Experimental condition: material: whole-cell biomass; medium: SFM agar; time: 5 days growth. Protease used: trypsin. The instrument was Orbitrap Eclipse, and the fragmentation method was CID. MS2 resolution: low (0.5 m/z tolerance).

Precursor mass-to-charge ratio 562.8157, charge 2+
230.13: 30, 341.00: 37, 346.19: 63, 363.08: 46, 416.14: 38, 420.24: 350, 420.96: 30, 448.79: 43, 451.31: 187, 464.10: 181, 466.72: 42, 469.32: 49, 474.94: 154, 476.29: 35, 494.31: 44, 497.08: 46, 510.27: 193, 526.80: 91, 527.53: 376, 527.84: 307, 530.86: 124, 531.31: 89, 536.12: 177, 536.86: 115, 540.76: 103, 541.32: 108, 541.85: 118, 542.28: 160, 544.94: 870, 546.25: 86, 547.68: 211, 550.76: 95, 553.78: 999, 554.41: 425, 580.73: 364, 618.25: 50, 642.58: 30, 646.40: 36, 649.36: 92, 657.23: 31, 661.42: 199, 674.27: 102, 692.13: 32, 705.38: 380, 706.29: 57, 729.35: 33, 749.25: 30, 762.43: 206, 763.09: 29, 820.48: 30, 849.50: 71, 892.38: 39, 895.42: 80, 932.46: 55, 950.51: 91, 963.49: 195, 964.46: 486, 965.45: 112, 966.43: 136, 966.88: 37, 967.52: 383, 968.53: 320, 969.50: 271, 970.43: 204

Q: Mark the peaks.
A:
y3-NH3 346.19
y3 363.08
b1 420.24
y4 476.29
prec-H2O++ 553.78
b4 649.36
y7 705.38
y7 iso1 706.29
b5 762.43
b6 849.50
b7-H2O 932.46
b7 950.51

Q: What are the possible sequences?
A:
  (+304.21)-DASAISTR - 99%

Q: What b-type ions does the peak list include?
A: b1, b4, b5, b6 and b7.